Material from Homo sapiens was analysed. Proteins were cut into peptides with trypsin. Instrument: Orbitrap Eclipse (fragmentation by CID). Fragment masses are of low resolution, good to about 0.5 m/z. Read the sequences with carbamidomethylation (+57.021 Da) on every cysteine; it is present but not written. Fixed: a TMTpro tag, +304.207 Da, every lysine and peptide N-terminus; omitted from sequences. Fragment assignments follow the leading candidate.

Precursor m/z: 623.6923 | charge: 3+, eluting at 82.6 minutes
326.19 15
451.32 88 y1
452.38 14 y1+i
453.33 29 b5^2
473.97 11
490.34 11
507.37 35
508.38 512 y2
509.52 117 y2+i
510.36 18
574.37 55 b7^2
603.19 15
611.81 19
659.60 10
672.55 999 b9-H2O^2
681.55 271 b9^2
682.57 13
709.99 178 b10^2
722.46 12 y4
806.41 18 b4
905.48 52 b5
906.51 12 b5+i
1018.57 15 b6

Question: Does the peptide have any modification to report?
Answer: No, nothing to report.

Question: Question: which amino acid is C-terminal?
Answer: K = lysine.

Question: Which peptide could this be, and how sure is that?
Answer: DEAWVLETIGK
Probability: 99%